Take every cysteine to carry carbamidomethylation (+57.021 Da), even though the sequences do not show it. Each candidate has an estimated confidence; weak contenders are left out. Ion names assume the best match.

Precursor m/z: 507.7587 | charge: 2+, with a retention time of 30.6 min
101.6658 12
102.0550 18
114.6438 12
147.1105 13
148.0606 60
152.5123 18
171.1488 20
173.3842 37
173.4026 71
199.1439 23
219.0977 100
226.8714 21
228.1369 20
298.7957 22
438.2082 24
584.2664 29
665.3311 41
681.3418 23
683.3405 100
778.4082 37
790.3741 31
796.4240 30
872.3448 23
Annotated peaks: 102.0550 -> imm E | 148.0606 -> y1 | 171.1488 -> internal-VV-CO | 199.1439 -> internal-VV | 219.0977 -> y2 | 584.2664 -> b6 | 665.3311 -> b7-H2O | 683.3405 -> b7 | 778.4082 -> b8-H2O | 796.4240 -> b8
Peptide candidates:
1) QPDGSVVLAE: highly likely
Modified residues: none
Theoretical neutral mass: 1013.5029 Da
Error: -0.1 ppm
Matched intensity: 58%

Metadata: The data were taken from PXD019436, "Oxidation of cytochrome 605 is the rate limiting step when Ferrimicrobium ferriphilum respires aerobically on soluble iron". The sample is from Ferrimicrobium acidiphilum DSM 19497. Proteolysis: trypsin. Instrument: Orbitrap Fusion; fragmentation: HCD.